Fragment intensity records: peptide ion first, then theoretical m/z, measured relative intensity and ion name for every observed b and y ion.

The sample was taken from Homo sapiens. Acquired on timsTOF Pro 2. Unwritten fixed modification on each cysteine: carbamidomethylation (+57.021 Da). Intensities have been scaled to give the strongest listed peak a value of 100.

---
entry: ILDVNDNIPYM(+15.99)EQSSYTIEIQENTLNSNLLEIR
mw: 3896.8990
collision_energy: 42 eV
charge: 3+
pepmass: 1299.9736
mz_values: [288.203,417.246,757.457,897.468,1125.584,1371.169,1501.227]
intensity_values: [58,100,39,70,45,33,46]
ann: ["y2","y3","y6","b8","y19++","y23++","y25++"]

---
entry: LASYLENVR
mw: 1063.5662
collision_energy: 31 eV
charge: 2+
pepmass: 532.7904
mz_values: [272.160,388.230,435.224,517.273,548.308,630.357,791.393,793.420,880.452,890.462,951.489]
intensity_values: [17,18,12,75,17,87,15,52,100,12,62]
ann: ["b3","y3","b4","y4","b5","y5","b7","y6","y7","b8","y8"]

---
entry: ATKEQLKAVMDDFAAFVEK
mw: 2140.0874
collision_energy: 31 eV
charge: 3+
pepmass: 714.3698
mz_values: [276.155,301.187,375.224,435.756,485.290,521.248,522.292,550.810,593.329,608.324,664.366,665.837,671.372,792.411,799.467,810.409,811.435,856.440,920.961,926.462,969.573,985.009,1041.489,1100.613,1172.529,1342.635]
intensity_values: [35,32,52,62,55,53,9,35,100,44,38,35,28,42,46,35,21,27,66,25,38,45,36,22,43,43]
ann: ["y2","b3","y3","b8++","b9++","y9++","y4","b10++","y5","b11++","y6","b12++","b6","y14++","b7","b15++","y7","y15++","y16++","y8","b9","y17++","y9","b10","y10","y12"]

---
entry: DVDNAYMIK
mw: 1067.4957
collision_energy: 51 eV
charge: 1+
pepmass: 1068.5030
mz_values: [391.237,444.173,515.210,554.301,625.338,678.273,739.381,809.313,922.398,953.476]
intensity_values: [76,100,51,80,52,62,11,23,92,88]
ann: ["y3","b4","b5","y4","y5","b6","y6","b7","b8","y8"]

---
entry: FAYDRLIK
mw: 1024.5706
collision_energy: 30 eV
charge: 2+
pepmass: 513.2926
mz_values: [529.382,644.409,653.304,766.388,807.472,878.509,879.472]
intensity_values: [39,22,31,41,100,80,48]
ann: ["y4","y5","b5","b6","y6","y7","b7"]

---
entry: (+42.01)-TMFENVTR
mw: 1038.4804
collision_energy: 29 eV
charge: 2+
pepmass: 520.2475
mz_values: [276.167,375.235,422.174,489.278,551.217,618.321,665.260,765.389,896.429]
intensity_values: [44,8,12,65,25,100,21,81,28]
ann: ["y2","y3","b3","y4","b4","y5","b5","y6","y7"]

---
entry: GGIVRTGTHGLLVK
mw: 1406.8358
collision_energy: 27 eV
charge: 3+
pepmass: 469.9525
mz_values: [246.181,359.265,440.243,468.754,472.349,483.304,525.296,529.371,541.327,581.838,584.352,590.862,631.372,641.373,647.404,666.430,742.421,767.477,824.499,879.480,936.501,1049.585]
intensity_values: [29,37,47,65,19,18,62,35,93,96,36,100,50,32,54,38,60,44,47,41,19,30]
ann: ["y2","y3","b9++","b10++","y4","b5","b11++","y5","y10++","b12++","b6","y11++","b13++","b7","y12++","y6","b8","y7","y8","b9","b10","b11"]

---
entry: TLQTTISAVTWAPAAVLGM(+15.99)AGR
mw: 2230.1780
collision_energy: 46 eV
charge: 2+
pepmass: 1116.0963
mz_values: [303.178,343.198,444.245,507.234,545.293,620.318,658.377,719.387,745.409,816.446,861.461,915.515,958.514,1016.562,1029.551,1202.642,1215.630,1273.679,1316.678,1415.746,1686.900]
intensity_values: [12,47,61,40,46,65,89,81,100,51,52,51,52,31,65,43,10,26,47,40,44]
ann: ["y3","b3","b4","y5","b5","y6","b6","y7","b7","b8","y9","b9","y10","b10","y11","b11","y12","b12","y13","y14","y17"]